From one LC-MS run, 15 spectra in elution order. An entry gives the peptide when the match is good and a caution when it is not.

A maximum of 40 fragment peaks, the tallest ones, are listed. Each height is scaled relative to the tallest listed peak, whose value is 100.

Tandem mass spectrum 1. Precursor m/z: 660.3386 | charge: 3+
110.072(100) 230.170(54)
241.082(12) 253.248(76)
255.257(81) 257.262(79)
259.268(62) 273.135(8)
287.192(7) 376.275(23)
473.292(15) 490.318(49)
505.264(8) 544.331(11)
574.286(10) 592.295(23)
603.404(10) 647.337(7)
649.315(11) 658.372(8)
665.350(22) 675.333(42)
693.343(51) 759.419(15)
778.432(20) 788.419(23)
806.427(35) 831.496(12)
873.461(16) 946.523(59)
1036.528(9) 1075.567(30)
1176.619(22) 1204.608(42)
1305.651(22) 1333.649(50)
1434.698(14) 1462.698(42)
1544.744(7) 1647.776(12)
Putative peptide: [+229.1629]-GSMSTIHYNTN[-17.0265]ANK[+229.1629]
How sure: 55%
Not ruled out: [+229.1629]-GSMSTIHYNTNAN[-17.0265]K[+229.1629] - 10%
The site of the modification is ambiguous.
Peak identities (best match): 376.28 [y1], 490.32 [y2], 658.37 [y4], 759.42 [y5], 873.46 [y6], 1036.53 [y7], 287.19 [b1], 505.26 [b3], 592.30 [b4], 693.34 [b5], 806.43 [b6], 473.29 [y2-NH3], 544.33 [y3-NH3], 574.29 [b4-H2O], 675.33 [b5-H2O], 788.42 [b6-H2O], 665.35 [a5], 778.43 [a6], 110.07 [imm H], 230.17 [whole tag]

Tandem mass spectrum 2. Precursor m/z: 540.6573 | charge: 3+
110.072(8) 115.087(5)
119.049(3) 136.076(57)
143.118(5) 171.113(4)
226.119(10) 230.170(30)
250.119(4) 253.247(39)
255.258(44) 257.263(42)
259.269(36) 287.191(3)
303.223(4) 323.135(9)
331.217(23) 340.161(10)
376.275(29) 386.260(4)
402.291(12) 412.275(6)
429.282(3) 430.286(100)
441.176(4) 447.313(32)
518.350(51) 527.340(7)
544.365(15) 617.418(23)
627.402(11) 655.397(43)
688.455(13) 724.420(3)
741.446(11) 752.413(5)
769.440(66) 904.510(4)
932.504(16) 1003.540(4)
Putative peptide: [+229.1629]-TVPQNYAVAAK[+229.1629]
How sure: 99%
Not ruled out: -
Peak identities: 376.28 [y1], 447.31 [y2], 518.35 [y3], 617.42 [y4], 688.46 [y5], 331.22 [b1], 430.29 [b2], 527.34 [b3], 655.40 [b4], 769.44 [b5], 932.50 [b6], 1003.54 [b7], 412.28 [b2-H2O], 752.41 [b5-NH3], 303.22 [a1], 402.29 [a2], 627.40 [a4], 741.45 [a5], 904.51 [a6], 143.12 [int AV-CO], 171.11 [int AV], 226.12 [int PQ], 340.16 [int PQN], 136.08 [imm Y], 230.17 [whole tag]

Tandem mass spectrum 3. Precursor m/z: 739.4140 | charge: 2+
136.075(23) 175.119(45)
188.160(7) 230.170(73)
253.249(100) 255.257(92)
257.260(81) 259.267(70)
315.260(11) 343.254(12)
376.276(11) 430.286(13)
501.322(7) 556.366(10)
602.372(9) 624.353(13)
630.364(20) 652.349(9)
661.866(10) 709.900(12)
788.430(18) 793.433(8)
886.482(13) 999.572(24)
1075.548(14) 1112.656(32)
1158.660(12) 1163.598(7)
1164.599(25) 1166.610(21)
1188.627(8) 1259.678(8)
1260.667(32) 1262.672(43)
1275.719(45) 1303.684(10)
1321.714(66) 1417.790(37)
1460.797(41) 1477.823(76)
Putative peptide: [+229.1629]-LSAEYVLLYR plus a sodium ion in place of a proton (+21.982 Da), site not determined
How sure: 40%
Not ruled out: -
Peak identities: 175.12 [y1], 343.25 [b1], 430.29 [b2], 501.32 [b3], 652.35 [b4], 315.26 [a1], 624.35 [a4], 1477.82 [prec], 136.08 [imm Y], 230.17 [whole tag]

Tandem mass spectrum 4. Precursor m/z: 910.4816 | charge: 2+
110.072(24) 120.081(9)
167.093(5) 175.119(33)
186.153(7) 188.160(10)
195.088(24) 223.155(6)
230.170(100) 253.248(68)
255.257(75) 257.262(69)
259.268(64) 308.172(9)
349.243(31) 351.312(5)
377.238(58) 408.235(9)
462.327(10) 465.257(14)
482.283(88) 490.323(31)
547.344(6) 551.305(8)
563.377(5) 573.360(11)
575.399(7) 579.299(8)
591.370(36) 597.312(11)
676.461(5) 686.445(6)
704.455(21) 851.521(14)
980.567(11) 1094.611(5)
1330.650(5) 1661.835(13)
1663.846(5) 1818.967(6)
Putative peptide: [+229.1629]-FLTLFENEN[+0.9840]GHIR
How sure: 99%
Not ruled out: -
Peak identities: 175.12 [y1], 482.28 [y4], 597.31 [y5], 1330.65 [y11], 377.24 [b1], 490.32 [b2], 591.37 [b3], 704.46 [b4], 851.52 [b5], 980.57 [b6], 1094.61 [b7], 408.24 [y3-NH3], 465.26 [y4-NH3], 573.36 [b3-H2O], 686.45 [b4-H2O], 349.24 [a1], 462.33 [a2], 563.38 [a3], 676.46 [a4], 167.09 [int GH-CO], 195.09 [int GH], 308.17 [int GHI], 110.07 [imm H], 120.08 [imm F], 230.17 [whole tag]

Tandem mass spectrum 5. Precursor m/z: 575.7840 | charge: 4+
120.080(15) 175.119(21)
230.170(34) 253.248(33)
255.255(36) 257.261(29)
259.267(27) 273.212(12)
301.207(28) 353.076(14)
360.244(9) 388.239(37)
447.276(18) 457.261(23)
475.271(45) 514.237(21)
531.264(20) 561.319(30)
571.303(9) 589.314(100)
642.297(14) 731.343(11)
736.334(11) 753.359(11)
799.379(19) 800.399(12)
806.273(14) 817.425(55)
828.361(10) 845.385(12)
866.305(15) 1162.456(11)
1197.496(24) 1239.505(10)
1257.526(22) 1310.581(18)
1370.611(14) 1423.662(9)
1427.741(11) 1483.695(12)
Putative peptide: none found

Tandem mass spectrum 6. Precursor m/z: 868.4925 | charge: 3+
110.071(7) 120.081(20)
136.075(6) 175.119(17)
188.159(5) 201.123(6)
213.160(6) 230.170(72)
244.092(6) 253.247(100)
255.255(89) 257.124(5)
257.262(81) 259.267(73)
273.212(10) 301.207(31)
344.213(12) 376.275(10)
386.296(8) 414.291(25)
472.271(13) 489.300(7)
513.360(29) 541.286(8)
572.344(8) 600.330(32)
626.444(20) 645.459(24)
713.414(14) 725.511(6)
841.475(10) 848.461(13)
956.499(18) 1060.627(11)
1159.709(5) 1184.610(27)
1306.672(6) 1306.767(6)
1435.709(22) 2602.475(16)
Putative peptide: [+229.1629]-NQQLQDLDIFVNSVDIK[+229.1629]VG
How sure: 99%
Not ruled out: -
Peak identities: 1060.63 [y8], 1306.77 [y10], 344.21 [b1], 472.27 [b2], 600.33 [b3], 713.41 [b4], 841.48 [b5], 956.50 [b6], 1184.61 [b8], 120.08 [imm F], 230.17 [whole tag]

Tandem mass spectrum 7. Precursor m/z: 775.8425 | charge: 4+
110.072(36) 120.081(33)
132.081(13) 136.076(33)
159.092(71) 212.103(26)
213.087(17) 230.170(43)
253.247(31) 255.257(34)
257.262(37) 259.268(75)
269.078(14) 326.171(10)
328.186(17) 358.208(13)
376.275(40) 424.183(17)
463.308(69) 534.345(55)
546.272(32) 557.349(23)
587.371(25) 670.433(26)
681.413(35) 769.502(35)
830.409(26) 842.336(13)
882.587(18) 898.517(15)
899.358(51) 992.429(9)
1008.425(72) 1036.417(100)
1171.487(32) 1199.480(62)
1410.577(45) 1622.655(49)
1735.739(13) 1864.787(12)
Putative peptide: [+229.1629]-GSGN[+0.9840]FC[+45.9877]GHYPNPDIEYGWC[+45.9877]FASK[+229.1629]
How sure: 85%
Not ruled out: -
Peak identities: 376.28 [y1], 463.31 [y2], 534.35 [y3], 681.41 [y4], 830.41 [y5], 546.27 [b4], 842.34 [b6], 899.36 [b7], 1036.42 [b8], 1199.48 [b9], 1410.58 [b11], 1622.66 [b13], 1735.74 [b14], 1864.79 [b15], 1008.43 [a8], 1171.49 [a9], 212.10 [int PN], 213.09 [int PD], 326.17 [int PDI], 424.18 [int PNPD], 110.07 [imm H], 120.08 [imm F], 136.08 [imm Y], 159.09 [imm W], 230.17 [whole tag]

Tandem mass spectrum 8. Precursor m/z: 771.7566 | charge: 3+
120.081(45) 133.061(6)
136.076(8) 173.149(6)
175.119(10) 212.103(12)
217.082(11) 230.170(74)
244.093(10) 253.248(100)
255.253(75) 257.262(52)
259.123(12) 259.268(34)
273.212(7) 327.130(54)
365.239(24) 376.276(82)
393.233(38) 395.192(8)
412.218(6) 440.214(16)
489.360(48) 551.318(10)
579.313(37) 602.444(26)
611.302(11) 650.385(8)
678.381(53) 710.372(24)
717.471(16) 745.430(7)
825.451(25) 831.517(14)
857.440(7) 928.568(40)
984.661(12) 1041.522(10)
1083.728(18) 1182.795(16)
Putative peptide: none found

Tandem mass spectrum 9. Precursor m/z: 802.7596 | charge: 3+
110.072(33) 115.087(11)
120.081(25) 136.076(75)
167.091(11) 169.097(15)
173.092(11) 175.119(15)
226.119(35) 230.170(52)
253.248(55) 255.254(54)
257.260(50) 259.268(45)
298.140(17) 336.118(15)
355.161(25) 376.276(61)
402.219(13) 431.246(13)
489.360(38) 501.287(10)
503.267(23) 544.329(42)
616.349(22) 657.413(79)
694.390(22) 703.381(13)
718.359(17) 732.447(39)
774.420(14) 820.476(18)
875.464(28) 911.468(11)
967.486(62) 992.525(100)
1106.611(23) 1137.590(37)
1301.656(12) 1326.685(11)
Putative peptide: [+229.1629]-NSLLYGDLYGIGSEASTIFR picked at isotope +1
How sure: 90%
Not ruled out: -
Peak identities: 175.12 [y1], 694.39 [y6], 967.49 [y9], 1137.59 [y11], 431.25 [b2], 544.33 [b3], 657.41 [b4], 820.48 [b5], 992.53 [b7], 336.12 [int YGD], 120.08 [imm F], 136.08 [imm Y], 230.17 [whole tag]

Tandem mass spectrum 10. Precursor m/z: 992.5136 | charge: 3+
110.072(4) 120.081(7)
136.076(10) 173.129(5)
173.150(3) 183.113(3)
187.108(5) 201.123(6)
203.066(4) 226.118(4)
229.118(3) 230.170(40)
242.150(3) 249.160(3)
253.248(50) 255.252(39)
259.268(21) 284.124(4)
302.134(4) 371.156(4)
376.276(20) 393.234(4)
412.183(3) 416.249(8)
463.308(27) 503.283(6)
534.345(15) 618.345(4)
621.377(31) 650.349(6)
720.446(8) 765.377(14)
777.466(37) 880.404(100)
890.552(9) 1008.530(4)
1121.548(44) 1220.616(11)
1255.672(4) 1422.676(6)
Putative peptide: [+229.1629]-WSFDDIQLSDVSLSDYIGVAASK[+229.1629] picked at isotope +1
How sure: 90%
Not ruled out: -
Peak identities: 376.28 [y1], 463.31 [y2], 534.35 [y3], 416.25 [b1], 503.28 [b2], 650.35 [b3], 765.38 [b4], 880.40 [b5], 1121.55 [b7], 173.13 [int LS-CO], 183.11 [int LS-H2O], 187.11 [int VS], 201.12 [int LS], 203.07 [int SD], 229.12 [int DI], 242.15 [int IQ], 284.12 [int SDV-H2O], 302.13 [int SDV], 120.08 [imm F], 136.08 [imm Y], 230.17 [whole tag]

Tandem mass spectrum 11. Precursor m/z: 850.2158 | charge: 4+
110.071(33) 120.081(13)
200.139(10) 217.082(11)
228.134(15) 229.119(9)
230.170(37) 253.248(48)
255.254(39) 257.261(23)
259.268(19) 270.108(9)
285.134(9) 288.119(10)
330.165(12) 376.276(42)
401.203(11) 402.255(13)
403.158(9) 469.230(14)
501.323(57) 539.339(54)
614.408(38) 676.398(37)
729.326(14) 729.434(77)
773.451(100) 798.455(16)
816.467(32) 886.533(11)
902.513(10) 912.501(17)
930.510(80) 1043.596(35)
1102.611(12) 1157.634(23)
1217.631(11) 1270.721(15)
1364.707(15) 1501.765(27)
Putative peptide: no peptide assigned

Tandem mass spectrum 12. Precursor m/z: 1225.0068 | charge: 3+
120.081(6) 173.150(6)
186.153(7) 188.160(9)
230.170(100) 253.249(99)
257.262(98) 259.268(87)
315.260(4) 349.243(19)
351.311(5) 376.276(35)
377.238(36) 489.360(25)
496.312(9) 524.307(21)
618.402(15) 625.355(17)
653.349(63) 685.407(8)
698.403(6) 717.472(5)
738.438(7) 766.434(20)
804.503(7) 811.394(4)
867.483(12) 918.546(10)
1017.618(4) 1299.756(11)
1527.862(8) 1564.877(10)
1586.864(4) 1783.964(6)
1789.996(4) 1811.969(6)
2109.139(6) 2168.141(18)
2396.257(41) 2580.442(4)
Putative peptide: [+229.1629]-FFEITPEK[+229.1629]NPQLQDLDIFVNSVEIK[+229.1629] with a sodium ion in place of a proton (+21.982 Da); the site is not settled
How sure: 90%
Not ruled out: -
Peak identities: 376.28 [y1], 489.36 [y2], 618.40 [y3], 717.47 [y4], 804.50 [y5], 918.55 [y6], 1017.62 [y7], 2109.14 [y16], 2580.44 [y18], 377.24 [b1], 524.31 [b2], 653.35 [b3], 766.43 [b4], 867.48 [b5], 1564.88 [b9], 1790.00 [b11], 2168.14 [b14], 2396.26 [b16], 349.24 [a1], 496.31 [a2], 625.36 [a3], 738.44 [a4], 685.41 [int TPEK[+229.1629]], 698.40 [int PEK[+229.1629]N], 120.08 [imm F], 230.17 [whole tag]

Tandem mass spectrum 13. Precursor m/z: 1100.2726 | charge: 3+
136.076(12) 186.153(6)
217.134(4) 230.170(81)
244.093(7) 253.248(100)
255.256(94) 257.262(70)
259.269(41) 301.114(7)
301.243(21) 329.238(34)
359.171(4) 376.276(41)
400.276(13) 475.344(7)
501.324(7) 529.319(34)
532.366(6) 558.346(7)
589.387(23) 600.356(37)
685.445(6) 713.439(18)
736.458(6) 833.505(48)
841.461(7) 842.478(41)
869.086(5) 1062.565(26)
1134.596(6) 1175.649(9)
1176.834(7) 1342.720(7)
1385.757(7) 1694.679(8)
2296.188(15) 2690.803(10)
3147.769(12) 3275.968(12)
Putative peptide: [+229.1629]-VAEALEYGLVGINEGVISTEVAPFGGVK[+229.1629] and a sodium ion in place of a proton (+21.982 Da), position not fixed by the fragments
How sure: 90%
Not ruled out: -
Peak identities: 376.28 [y1], 475.34 [y2], 532.37 [y3], 589.39 [y4], 736.46 [y5], 833.51 [y6], 1342.72 [y11], 1385.76 [y25²⁺], 329.24 [b1], 400.28 [b2], 529.32 [b3], 600.36 [b4], 713.44 [b5], 842.48 [b6], 1062.57 [b8], 1175.65 [b9], 2296.19 [b20], 301.24 [a1], 501.32 [a3], 685.45 [a5], 244.09 [int NE], 301.11 [int NEG], 359.17 [int PFGG], 136.08 [imm Y], 230.17 [whole tag]

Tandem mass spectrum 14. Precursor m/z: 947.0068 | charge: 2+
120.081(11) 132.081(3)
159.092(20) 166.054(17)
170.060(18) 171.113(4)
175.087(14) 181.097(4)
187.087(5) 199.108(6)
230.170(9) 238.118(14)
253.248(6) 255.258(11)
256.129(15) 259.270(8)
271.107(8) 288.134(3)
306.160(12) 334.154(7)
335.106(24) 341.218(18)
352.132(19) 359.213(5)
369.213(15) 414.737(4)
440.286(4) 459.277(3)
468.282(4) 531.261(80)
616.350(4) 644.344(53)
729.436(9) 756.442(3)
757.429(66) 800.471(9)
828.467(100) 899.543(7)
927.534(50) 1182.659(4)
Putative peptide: [+229.1629]-EGDIIAVPTGIVFWM[+15.9949]
How sure: 50%
Not ruled out: [+229.1629]-EGDIIAVPTGIVFW[+15.9949]M - 45%
The site of the modification is ambiguous.
Peak identities (best match): 166.05 [y1], 352.13 [y2], 359.21 [b1], 531.26 [b3], 644.34 [b4], 757.43 [b5], 828.47 [b6], 927.53 [b7], 1182.66 [b10], 288.13 [y2-CH4SO], 616.35 [a4], 729.44 [a5], 800.47 [a6], 899.54 [a7], 171.11 [int AV], 181.10 [int PT-H2O], 199.11 [int PT], 238.12 [int PTG-H2O], 256.13 [int PTG], 306.16 [int FW-CO], 334.15 [int FW], 369.21 [int AVPT], 468.28 [int PTGIV], 120.08 [imm F], 159.09 [imm W], 230.17 [whole tag]

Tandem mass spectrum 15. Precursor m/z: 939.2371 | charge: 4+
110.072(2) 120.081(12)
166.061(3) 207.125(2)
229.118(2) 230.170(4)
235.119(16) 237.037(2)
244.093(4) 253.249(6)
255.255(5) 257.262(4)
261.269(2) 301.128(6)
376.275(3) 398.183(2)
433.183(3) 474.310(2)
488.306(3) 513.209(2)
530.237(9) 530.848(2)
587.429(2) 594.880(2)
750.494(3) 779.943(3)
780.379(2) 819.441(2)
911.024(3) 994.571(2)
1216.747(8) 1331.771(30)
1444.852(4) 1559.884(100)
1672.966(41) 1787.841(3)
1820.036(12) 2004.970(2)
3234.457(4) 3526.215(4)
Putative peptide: [+229.1629]-K[+229.1629]YPQLQDLDLFVSC[+45.9877]VEINEGALMLPHYN
How sure: 90%
Not ruled out: -
Peak identities: 433.18 [y3], 530.24 [y4], 587.43 [b1], 750.49 [b2], 488.31 [b4²⁺], 1216.75 [b6], 1331.77 [b7], 1444.85 [b8], 1559.88 [b9], 1672.97 [b10], 1820.04 [b11], 513.21 [y4-NH3], 994.57 [b13-H2O²⁺], 207.13 [int PH-CO], 229.12 [int DL], 235.12 [int PH], 237.04 [int SC[+45.9877]], 244.09 [int QD], 301.13 [int HY], 398.18 [int PHY], 110.07 [imm H], 120.08 [imm F], 230.17 [whole tag]

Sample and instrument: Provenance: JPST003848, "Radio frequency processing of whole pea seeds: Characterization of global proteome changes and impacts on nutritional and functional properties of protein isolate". The sample under study is from Lathyrus oleraceus subsp. oleraceus. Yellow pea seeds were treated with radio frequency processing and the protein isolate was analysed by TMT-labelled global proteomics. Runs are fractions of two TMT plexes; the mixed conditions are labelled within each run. Experimental condition: material: seed protein isolate. Digest: trypsin. The instrument used was Q Exactive.